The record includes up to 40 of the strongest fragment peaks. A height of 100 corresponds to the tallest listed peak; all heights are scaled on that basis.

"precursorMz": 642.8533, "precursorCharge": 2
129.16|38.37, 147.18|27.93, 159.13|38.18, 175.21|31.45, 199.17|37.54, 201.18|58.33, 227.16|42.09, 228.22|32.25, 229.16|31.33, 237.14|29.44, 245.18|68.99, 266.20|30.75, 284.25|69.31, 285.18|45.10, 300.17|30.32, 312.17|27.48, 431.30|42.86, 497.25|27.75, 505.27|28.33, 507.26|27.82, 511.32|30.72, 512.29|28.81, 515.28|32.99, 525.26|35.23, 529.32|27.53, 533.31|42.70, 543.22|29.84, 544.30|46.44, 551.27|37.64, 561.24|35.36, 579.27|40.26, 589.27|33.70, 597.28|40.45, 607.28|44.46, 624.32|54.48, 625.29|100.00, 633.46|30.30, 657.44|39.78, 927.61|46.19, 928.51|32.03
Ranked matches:
#1 EDIGNVILFHK (confident, 99%)
Chemical formula: C59H93N15O17
Precursor mass error: +3.6 ppm
Intensity explained: 34%
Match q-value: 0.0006
From protein: Endonuclease/exonuclease/phosphatase domain-containing protein (Tb09.160.2280, Q38FG5)
Location: 228-238
Taxon: Trypanosoma brucei
Precursor neutral mass: 1283.692 Da
Order not shown by the fragments: E1-D2, G4-N5
Labelled peaks:
129.16|38.37 "y1-H2O", 147.18|27.93 "y1", 159.13|38.18 "?", 175.21|31.45 "?", 199.17|37.54 "?", 201.18|58.33 "?", 227.16|42.09 "b2-H2O", 228.22|32.25 "?", 229.16|31.33 "?", 237.14|29.44 "?", 245.18|68.99 "b2", 266.20|30.75 "y2-H2O", 284.25|69.31 "y2", 285.18|45.10 "?", 300.17|30.32 "?", 312.17|27.48 "?", 431.30|42.86 "y3", 497.25|27.75 "?", 505.27|28.33 "?", 507.26|27.82 "?", 511.32|30.72 "b5-H2O", 512.29|28.81 "?", 515.28|32.99 "?", 525.26|35.23 "?", 529.32|27.53 "b5", 533.31|42.70 "?", 543.22|29.84 "?", 544.30|46.44 "y4", 551.27|37.64 "?", 561.24|35.36 "?", 579.27|40.26 "?", 589.27|33.70 "?", 597.28|40.45 "?", 607.28|44.46 "?", 624.32|54.48 "?", 625.29|100.00 "?", 633.46|30.30 "?", 657.44|39.78 "y5", 927.61|46.19 "y8", 928.51|32.03 "y8 M+1"

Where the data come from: The sample derives from Trypanosoma brucei. Recorded for this sample: strain: procyclic form 29-13; material: mitochondrial extract; extract: streptavidin pulldown of biotinylated proteins; genotype: RESC8-TurboID, RESC14 RNAi. Protease used: trypsin. MS2 spectra: HCD, acquired on Orbitrap Fusion Lumos. Fragment masses are of low resolution, good to about 0.5 m/z.